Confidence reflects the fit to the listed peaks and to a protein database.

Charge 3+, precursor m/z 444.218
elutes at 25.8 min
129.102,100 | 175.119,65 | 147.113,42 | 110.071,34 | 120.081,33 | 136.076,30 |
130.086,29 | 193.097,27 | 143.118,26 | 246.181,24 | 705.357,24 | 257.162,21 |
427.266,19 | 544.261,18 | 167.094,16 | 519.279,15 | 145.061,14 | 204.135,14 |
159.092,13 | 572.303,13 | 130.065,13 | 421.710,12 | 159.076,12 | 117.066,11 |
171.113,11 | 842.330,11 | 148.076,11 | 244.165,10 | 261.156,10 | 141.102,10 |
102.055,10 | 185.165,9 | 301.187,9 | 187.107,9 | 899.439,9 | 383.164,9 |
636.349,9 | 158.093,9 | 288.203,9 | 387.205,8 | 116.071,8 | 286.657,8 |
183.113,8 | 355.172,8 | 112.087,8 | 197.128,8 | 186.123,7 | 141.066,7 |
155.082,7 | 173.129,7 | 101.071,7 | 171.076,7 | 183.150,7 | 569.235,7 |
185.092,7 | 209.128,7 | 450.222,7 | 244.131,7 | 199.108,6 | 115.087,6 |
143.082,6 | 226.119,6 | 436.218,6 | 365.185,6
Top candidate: SGVSTGHWSGEVK
How sure: 0.99
Competing matches: nothing close
Modified residues: none
Elemental formula: C57H87N17O20
Theoretical neutral mass: 1329.6313 Da
Share of listed intensity explained: 40%
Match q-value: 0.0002
From protein: Alpha-(1,6)-fucosyltransferase (FUT8, F7DPM9)
Taxon: Equus caballus
Fragment assignments:
129.102,100 y1-H2O | 175.119,65 ? | 147.113,42 y1 | 110.071,34 H immonium | 120.081,33 ? | 136.076,30 ? |
130.086,29 y1-NH3 | 193.097,27 ? | 143.118,26 ? | 246.181,24 y2 | 705.357,24 y6 | 257.162,21 ? |
427.266,19 ? | 544.261,18 y10^2+ | 167.094,16 ? | 519.279,15 y5 | 145.061,14 b2 | 204.135,14 ? |
159.092,13 W immonium | 572.303,13 ? | 130.065,13 ? | 421.710,12 y7^2+ | 159.076,12 ? | 117.066,11 a2 |
171.113,11 ? | 842.330,11 ? | 148.076,11 ? | 244.165,10 ? | 261.156,10 ? | 141.102,10 ? |
102.055,10 E immonium | 185.165,9 ? | 301.187,9 ? | 187.107,9 ? | 899.439,9 y8 | 383.164,9 ? |
636.349,9 ? | 158.093,9 ? | 288.203,9 ? | 387.205,8 ? | 116.071,8 ? | 286.657,8 ? |
183.113,8 ? | 355.172,8 ? | 112.087,8 ? | 197.128,8 ? | 186.123,7 ? | 141.066,7 ? |
155.082,7 ? | 173.129,7 ? | 101.071,7 ? | 171.076,7 ? | 183.150,7 ? | 569.235,7 ? |
185.092,7 ? | 209.128,7 ? | 450.222,7 y8^2+ | 244.131,7 b3 | 199.108,6 ? | 115.087,6 ? |
143.082,6 ? | 226.119,6 b3-H2O | 436.218,6 ? | 365.185,6 ?

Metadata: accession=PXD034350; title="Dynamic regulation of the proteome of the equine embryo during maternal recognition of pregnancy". Taxonomy: Equus caballus. Conditions of this sample: material: embryo (conceptus). Proteolytic enzyme: trypsin. Mass spectrometer Q Exactive HF, fragmentation HCD.